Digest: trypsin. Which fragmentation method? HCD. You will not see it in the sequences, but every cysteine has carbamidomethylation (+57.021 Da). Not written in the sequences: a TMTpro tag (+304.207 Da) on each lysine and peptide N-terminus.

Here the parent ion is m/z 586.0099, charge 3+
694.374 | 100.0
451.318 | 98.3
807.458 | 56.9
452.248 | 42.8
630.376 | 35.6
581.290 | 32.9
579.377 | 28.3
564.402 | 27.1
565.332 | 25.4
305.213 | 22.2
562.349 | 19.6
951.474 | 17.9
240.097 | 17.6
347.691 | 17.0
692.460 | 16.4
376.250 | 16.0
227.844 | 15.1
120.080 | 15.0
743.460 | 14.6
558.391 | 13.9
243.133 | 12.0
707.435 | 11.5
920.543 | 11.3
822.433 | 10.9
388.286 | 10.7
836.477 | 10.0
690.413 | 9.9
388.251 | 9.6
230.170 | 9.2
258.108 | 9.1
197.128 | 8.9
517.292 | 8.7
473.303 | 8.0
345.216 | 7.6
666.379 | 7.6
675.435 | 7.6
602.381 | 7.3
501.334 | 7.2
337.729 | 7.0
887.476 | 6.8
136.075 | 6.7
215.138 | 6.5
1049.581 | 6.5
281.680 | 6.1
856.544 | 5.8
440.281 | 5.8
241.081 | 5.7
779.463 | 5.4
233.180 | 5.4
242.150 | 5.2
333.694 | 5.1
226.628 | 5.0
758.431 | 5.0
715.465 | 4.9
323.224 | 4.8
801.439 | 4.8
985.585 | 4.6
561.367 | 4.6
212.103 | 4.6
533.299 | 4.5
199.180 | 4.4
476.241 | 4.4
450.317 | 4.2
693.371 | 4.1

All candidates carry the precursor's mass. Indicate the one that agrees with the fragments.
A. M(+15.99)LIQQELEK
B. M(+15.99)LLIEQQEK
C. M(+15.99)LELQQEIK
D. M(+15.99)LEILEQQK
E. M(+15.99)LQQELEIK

M(+15.99)LEILEQQK, candidate D. Matched b and y ions: 3 for A, 5 for B, 6 for C, 10 for D and 4 for E.

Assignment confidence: 0.99
Peak annotations:
215.138  LE-CO internal
240.097  EQ-H2O internal
243.133  LE internal
258.108  EQ internal
281.680  y2-NH3++
305.213  tag ion
451.318  y1
452.248  b1
501.334  b2-CH4SO
561.367  y2-H2O
562.349  y2-NH3
565.332  b2
579.377  y2
630.376  b3-CH4SO
666.379  a3
690.413  y3-NH3
694.374  b3
707.435  y3
743.460  b4-CH4SO
779.463  a4
807.458  b4
836.477  y4
856.544  b5-CH4SO
920.543  b5
985.585  b6-CH4SO
1049.581  b6